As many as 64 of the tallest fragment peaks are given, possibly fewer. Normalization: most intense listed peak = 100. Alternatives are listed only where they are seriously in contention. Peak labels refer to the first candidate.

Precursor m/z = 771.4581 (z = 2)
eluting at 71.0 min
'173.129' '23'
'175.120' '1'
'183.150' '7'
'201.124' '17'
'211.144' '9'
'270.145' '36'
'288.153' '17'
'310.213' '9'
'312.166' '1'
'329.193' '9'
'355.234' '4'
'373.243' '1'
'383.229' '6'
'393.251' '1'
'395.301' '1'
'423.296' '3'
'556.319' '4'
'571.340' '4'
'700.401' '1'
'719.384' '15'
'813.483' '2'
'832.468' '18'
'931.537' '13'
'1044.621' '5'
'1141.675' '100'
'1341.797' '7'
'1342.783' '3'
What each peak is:
- a(2), 173.129
- y(1), 175.120
- IP-CO internal, 183.150
- b(2), 201.124
- IP internal, 211.144
- b(3)-H2O, 270.145
- b(3), 288.153
- PLV internal, 310.213
- y(3)-NH3, 312.166
- y(3), 329.193
- b(4)-H2O, 383.229
- IPLV internal, 423.296
- y(5), 556.319
- y(10) 2+, 571.340
- PLVIYN internal, 700.401
- y(6), 719.384
- y(7), 832.468
- y(8), 931.537
- y(9), 1044.621
- y(10), 1141.675
- y(12), 1341.797
Peptide: SISIPLVIYNIPGR
Conf.: secure
Also possible: none close
PTMs: none; Elemental formula: C72H120N18O19; Share of listed intensity explained: 96%; Bonds covered: 10 of 13

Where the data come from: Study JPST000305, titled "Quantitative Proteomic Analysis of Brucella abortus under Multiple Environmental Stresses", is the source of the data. Source species: Brucella abortus. Protease: trypsin. What were the spectra measured on? Q Exactive.